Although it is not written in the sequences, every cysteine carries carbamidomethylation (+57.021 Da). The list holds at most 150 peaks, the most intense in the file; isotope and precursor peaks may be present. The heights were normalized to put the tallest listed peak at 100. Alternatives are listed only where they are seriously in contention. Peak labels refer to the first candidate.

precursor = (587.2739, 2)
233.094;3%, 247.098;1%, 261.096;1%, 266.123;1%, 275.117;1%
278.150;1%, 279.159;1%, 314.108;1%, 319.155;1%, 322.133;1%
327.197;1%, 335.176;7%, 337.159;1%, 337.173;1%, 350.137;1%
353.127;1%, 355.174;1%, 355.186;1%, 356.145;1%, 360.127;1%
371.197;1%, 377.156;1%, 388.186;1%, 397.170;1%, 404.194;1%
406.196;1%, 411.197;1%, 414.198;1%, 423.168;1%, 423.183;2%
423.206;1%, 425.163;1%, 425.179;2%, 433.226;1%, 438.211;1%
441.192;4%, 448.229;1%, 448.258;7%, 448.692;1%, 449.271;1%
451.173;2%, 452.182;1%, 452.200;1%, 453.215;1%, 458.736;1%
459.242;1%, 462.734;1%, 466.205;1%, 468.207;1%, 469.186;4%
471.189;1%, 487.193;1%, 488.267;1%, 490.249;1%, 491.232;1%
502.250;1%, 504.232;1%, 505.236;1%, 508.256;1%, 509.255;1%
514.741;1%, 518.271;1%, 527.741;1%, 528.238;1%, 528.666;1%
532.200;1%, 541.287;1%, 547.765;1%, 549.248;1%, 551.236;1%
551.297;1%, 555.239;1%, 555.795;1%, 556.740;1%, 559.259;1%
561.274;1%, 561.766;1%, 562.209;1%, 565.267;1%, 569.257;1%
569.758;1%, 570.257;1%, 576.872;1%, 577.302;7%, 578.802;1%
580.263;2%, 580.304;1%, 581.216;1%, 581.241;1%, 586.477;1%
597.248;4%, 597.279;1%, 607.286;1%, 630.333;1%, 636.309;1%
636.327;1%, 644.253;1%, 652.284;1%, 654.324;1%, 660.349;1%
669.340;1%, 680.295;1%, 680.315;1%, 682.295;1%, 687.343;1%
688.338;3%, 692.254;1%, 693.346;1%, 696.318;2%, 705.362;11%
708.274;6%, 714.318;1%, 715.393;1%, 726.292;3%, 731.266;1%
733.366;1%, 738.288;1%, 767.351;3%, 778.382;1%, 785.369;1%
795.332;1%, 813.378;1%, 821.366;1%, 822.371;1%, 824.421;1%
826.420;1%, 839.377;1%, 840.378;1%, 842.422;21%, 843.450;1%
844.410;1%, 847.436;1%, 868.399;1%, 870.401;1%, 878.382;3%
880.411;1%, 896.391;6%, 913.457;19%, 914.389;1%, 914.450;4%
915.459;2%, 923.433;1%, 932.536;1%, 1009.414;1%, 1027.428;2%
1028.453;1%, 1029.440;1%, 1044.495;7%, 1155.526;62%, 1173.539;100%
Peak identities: y2 +MK at 278.150; y3 +G at 335.176; y4 +L at 448.258; y5 +E at 577.302; y6 +Q at 705.362; y7 +H at 842.422; y8 +A at 913.457; y9 +M at 1044.495; b4 at 469.186; b5 +Q at 597.248; b6 +E at 726.292; b7 +L at 839.377; b8 +G at 896.391; b9 +M at 1027.428; y6-H2O at 687.343; y6-NH3 at 688.338; y7-H2O at 824.421; y8-H2O 2+ at 448.229; b4-H2O at 451.173; b6-H2O at 708.274; b7-H2O at 821.366; b8-H2O at 878.382; b9-H2O at 1009.414; a2 at 233.094; a4 at 441.192; a8 at 868.399; precursor at 1173.539; int(AHQE) at 466.205; b7 iso1 at 840.378
Candidates, best first:
1) EMAHQELGMK [firm, 99%]
Chemical formula: C48H80N14O16S2 | Share of listed intensity explained: 61% | Bond coverage: 9 of 9 | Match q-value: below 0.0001 | Source protein: Translation initiation factor IF-3 (infC, P0A3L0) | Position in protein: 136-145 | Taxon: Brucella abortus | Measured neutral mass: 1172.533 Da

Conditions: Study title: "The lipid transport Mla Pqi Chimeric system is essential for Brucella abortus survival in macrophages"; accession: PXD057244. The sample comes from Brucella abortus. Conditions of this sample: material: cell lysate; extract: Strep-tag affinity pull-down of MpcA (MagStrep XT beads). Digest: trypsin. Tandem mass spectra were obtained on timsTOF Pro.